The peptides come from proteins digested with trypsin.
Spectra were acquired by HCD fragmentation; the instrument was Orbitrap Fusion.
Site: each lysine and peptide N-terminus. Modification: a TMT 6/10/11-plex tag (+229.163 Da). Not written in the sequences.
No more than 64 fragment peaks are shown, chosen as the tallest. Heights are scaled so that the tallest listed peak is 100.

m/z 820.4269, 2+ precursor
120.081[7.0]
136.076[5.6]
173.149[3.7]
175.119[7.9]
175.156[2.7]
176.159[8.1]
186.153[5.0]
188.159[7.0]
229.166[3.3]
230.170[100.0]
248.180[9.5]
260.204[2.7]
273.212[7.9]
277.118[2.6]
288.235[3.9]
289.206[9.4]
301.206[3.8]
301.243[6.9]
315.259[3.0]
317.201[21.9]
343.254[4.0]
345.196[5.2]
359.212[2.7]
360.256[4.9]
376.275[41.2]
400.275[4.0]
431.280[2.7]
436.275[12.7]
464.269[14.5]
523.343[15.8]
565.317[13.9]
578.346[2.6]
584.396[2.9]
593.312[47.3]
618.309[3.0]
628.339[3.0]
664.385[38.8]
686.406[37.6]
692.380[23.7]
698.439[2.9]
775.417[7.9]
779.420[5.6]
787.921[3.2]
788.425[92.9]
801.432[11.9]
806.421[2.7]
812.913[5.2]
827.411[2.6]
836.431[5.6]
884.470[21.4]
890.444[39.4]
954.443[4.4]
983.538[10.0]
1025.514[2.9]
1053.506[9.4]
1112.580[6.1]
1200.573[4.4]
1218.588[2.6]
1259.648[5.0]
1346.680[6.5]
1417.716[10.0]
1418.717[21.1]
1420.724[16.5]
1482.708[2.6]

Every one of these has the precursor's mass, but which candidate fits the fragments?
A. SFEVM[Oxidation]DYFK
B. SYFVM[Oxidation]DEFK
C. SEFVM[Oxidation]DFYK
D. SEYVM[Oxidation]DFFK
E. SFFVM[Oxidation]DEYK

SFEVM[Oxidation]DYFK, candidate A. Number of matched b and y ions: 9 for A, 3 for B, 7 for C, 3 for D and 3 for E.

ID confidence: 0.99
Identified fragments:
120.081  immonium F
136.076  immonium Y
230.170  cleaved tag
289.206  a(1)
317.201  b(1)
376.275  y(1)
436.275  a(2)
464.269  b(2)
523.343  y(2)
565.317  a(3)
593.312  b(3)
664.385  a(4)
686.406  y(3)
692.380  b(4)
775.417  b(5)-CH4SO
788.425  precursor-CH4SO 2+
801.432  y(4)
884.470  y(5)-CH4SO
890.444  b(6)-CH4SO
954.443  b(6)
983.538  y(6)-CH4SO
1053.506  b(7)-CH4SO
1112.580  y(7)-CH4SO
1200.573  b(8)-CH4SO
1259.648  y(8)-CH4SO